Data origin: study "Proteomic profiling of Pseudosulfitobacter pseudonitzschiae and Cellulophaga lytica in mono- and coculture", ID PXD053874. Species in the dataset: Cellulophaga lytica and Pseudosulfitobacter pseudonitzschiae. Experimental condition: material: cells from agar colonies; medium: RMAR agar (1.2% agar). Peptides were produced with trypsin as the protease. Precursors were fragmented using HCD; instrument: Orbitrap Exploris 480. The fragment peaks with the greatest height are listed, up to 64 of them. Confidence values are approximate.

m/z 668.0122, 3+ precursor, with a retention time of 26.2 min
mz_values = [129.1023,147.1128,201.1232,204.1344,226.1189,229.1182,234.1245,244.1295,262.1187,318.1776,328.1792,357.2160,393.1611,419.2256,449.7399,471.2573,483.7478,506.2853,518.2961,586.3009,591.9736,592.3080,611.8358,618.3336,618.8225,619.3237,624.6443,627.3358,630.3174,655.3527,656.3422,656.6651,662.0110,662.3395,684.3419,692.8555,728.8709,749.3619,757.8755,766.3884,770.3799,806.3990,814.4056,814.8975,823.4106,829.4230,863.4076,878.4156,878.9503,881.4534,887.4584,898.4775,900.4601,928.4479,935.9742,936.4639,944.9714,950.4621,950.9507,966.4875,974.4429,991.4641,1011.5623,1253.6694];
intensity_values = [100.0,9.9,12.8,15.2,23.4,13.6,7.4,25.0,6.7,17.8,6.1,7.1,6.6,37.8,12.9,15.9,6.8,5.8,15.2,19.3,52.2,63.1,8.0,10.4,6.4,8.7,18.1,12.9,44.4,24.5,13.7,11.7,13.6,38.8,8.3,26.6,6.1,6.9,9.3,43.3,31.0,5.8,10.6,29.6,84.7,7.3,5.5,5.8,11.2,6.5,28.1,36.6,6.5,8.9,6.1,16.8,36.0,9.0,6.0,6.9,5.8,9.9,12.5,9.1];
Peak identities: 129.1023 y1-H2O | 147.1128 y1 | 201.1232 a2 | 204.1344 y2 | 229.1182 b2 | 234.1245 int. NF-CO | 244.1295 int. DK | 262.1187 int. NF | 318.1776 y3 | 328.1792 y6(2+) | 357.2160 b3 | 393.1611 int. NFM | 419.2256 y4 | 449.7399 y8(2+) | 471.2573 b4 | 506.2853 y9(2+) | 518.2961 y5 | 591.9736 y15(3+) | 592.3080 y15(3+) iso1 | 618.3336 b5 | 618.8225 y11-NH3(2+) | 619.3237 y11-NH3(2+) iso1 | 627.3358 y11(2+) | 630.3174 y16(3+) | 655.3527 y6 | 662.0110 p-H2O(3+) | 662.3395 p-NH3(3+) | 684.3419 y12-NH3(2+) | 692.8555 y12(2+) | 749.3619 b6 | 757.8755 y13-NH3(2+) | 766.3884 y13(2+) | 770.3799 y7 | 814.4056 y14-H2O(2+) | 814.8975 y14-NH3(2+) | 823.4106 y14(2+) | 863.4076 b7 | 878.9503 y15-NH3(2+) | 881.4534 y8-NH3 | 887.4584 y15(2+) | 898.4775 y8 | 935.9742 y16-H2O(2+) | 936.4639 y16-NH3(2+) | 944.9714 y16(2+) | 974.4429 b8-NH3 | 991.4641 b8 | 1011.5623 y9 | 1253.6694 y11
Peptide: IDKNFMNQIKDHVTNGK, 0.99
PTMs: none
Monoisotopic mass: 2001.0102 Da
Matched intensity: 86%
Source protein: MotA/TolQ/ExbB proton channel (Celly_2039, F0RDV0)
Position in protein: 67-83
Order taken from the database: none